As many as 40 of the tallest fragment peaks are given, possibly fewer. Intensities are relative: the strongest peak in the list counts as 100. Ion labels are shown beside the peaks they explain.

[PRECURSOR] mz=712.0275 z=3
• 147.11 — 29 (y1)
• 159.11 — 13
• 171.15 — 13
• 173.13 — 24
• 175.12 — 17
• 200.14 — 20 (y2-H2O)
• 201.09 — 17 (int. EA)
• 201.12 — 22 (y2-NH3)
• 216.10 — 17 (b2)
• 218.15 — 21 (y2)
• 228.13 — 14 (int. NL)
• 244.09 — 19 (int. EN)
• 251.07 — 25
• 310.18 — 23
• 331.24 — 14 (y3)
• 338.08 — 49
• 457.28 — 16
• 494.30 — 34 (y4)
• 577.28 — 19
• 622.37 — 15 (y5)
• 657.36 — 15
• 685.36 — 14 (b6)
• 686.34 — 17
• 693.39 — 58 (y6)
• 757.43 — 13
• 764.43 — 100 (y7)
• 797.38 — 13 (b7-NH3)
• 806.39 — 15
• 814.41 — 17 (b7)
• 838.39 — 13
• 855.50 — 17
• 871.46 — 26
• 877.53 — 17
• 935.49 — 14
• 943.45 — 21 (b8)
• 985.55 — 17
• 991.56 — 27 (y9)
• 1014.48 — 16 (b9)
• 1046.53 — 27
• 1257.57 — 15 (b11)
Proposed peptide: NTKVNQEEAENLAAQYLAK
Est. probability: 0.99
Not ruled out: none close
Calculated mass: 2133.0702 Da | Intensity explained: 56% | Backbone bonds with an ion: 14 of 18 | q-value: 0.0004 | From protein: Myosin motor domain-containing protein (pdam_00004233, A0A3M6UH47) | Location: 1863-1881 | Precursor neutral mass: 2133.061 Da | Order taken from the database: N1-T2, K3-Q6

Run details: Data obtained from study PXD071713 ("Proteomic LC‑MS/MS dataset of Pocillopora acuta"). Species of origin: Pocillopora acuta. Conditions of this sample: material: whole larvae (pool of 10); time: planula larva. Proteins were digested with trypsin. Run on Q Exactive HF, fragmented with HCD.